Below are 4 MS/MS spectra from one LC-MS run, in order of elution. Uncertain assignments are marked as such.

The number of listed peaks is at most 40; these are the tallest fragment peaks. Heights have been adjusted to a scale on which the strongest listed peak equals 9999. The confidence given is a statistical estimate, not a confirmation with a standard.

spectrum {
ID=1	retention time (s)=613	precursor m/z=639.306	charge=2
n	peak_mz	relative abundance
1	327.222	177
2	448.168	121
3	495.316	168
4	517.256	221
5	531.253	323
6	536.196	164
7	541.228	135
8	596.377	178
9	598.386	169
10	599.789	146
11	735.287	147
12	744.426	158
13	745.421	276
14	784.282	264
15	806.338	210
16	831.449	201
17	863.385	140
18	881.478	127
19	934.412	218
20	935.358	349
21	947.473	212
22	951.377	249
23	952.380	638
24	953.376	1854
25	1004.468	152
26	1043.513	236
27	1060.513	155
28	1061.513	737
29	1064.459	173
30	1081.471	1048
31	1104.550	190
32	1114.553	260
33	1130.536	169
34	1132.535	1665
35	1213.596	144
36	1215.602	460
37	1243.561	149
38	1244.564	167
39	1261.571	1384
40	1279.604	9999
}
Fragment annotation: 448.168 = y4 | 951.377 = y9 | 596.377 = b6 | 1130.536 = b11
Best candidate: VVKPATM(ox)SNN(deam)AE
How sure: 0.30
Lower-ranked matches: VVKPATM(ox)SN(deam)NAE, 0.30; none of these, 0.40
Positional isomers that this scan does not fully resolve.
Neutral mass: 1276.597 Da

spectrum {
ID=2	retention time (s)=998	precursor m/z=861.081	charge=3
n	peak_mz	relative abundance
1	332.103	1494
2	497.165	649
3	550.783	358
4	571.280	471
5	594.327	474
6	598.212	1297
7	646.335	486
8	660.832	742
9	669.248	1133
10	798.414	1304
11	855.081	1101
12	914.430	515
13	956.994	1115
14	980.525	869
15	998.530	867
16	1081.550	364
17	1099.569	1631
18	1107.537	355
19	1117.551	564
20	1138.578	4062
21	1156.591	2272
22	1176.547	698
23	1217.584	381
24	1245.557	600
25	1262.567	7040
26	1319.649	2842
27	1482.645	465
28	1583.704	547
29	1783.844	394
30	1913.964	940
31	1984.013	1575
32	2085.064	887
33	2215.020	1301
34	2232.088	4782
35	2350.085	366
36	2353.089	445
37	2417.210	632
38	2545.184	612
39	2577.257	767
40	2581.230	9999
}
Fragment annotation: 497.165 = y3 | 598.212 = y4 | 669.248 = y5 | 1262.567 = y11 | 1482.645 = y13 | 1583.704 = y14 | 1783.844 = y16 | 1176.547 = y21^2 | 571.280 = b5 | 798.414 = b7 | 998.530 = b9 | 1099.569 = b10 | 1156.591 = b11 | 1319.649 = b12 | 956.994 = b18^2 | 1984.013 = b19 | 2085.064 = b20 | 2232.088 = b21 | 1217.584 = b22^2 | 1245.557 = y11-NH3 | 980.525 = b9-H2O | 1081.550 = b10-H2O | 1138.578 = b11-H2O | 1107.537 = b21-H2O^2 | 855.081 = parent-H2O^3
Best candidate: TQVNQNITVTGYPGDKPVATM(ox)W(ox)E
How sure: 0.90
Modified residues: oxidation on M21 and oxidation on W22 | Neutral mass: 2580.221 Da | Residues whose order the peaks leave open: T1-Q2, V3-Q5, N6-I7, T8-V9, P13-V18

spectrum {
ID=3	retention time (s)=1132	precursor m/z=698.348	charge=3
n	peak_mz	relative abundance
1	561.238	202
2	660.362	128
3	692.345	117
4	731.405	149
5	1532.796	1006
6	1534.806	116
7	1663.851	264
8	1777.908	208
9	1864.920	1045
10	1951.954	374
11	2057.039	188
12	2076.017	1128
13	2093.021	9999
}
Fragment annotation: 660.362 = y5 | 731.405 = y6 | 1532.796 = y12 | 1663.851 = y13 | 1777.908 = y14 | 1864.920 = y15 | 1951.954 = y16 | 561.238 = b5 | 692.345 = parent-H2O^3 | 2093.021 = parent
Best candidate: (ac)-VSSNMPWFKGWAVERKE
How sure: 0.40
Lower-ranked matches: none of these, 0.60
Neutral mass: 2092.022 Da

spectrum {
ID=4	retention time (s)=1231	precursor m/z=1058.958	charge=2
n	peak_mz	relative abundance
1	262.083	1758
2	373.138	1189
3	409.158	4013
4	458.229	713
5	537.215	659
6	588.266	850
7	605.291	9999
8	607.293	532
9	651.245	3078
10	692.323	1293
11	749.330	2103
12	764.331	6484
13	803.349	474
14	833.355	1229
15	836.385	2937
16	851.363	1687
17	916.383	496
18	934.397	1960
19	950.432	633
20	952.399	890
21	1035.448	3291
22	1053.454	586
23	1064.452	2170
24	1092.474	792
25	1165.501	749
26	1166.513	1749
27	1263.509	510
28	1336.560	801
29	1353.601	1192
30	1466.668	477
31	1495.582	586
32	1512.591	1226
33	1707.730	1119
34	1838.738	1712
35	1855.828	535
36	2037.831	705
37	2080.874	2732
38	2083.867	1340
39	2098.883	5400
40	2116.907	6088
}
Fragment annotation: 605.291 = y5 | 692.323 = y6 | 836.385 = y8 | 950.432 = y9 | 1064.452 = y11 | 1165.501 = y12 | 1353.601 = y14 | 1466.668 = y15 | 651.245 = b5 | 764.331 = b6 | 851.363 = b7 | 952.399 = b8 | 1053.454 = b9 | 1855.828 = b18 | 588.266 = y5-NH3 | 1336.560 = y14-NH3 | 833.355 = b7-H2O | 934.397 = b8-H2O | 1035.448 = b9-H2O | 1092.474 = b10-H2O | 1263.509 = b12-H2O | 1495.582 = b15-NH3 | 2116.907 = parent
Best candidate: (ac)-AMQYDLSTTGGNSGSPVFNE
How sure: 0.25
Lower-ranked matches: none of these, 0.75
Neutral mass: 2115.901 Da

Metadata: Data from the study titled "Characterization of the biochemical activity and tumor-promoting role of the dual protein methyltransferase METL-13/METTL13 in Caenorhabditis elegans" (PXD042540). The sample is from Caenorhabditis elegans. Proteins were cut into peptides with Glu-C.